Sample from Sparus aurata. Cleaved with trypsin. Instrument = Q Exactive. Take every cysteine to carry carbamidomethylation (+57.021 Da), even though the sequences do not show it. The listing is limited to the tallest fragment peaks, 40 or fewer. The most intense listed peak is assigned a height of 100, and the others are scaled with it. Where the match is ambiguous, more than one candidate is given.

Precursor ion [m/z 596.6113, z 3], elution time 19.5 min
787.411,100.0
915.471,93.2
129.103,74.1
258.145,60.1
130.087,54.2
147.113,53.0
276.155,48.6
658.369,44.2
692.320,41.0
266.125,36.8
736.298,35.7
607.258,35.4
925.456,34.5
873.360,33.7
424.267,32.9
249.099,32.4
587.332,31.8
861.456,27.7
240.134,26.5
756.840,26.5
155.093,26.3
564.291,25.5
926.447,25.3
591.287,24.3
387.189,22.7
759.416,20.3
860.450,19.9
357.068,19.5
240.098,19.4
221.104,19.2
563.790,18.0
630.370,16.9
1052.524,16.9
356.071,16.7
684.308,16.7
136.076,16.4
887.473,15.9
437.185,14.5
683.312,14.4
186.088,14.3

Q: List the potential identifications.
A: RPAVYAEQHESDEEK 99%

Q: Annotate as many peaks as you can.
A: y1-H2O = 129.103; y1-NH3 = 130.087; imm(Y) = 136.076; y1 = 147.113; y2-H2O = 258.145; int. QH = 266.125; y2 = 276.155; y3-H2O = 387.189; b4 = 424.267; y7++ = 437.185; b5 = 587.332; b10++ = 591.287; y5 = 607.258; a6 = 630.370; b6 = 658.369; b12-H2O++ = 683.312; b12++ = 692.320; y6 = 736.298; b13++ = 756.840; a7 = 759.416; b7 = 787.411; y7 = 873.360; a8 = 887.473; b8 = 915.471; b9 = 1052.524

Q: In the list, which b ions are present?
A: b4, b5, b6, b7, b8, b9, b10, b12 and b13.

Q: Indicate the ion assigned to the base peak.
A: m/z 787.411 is b7: the first 7 residues (RPAVYAE), charge 1+.

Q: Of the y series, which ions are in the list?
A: y1, y2, y5, y6 and y7.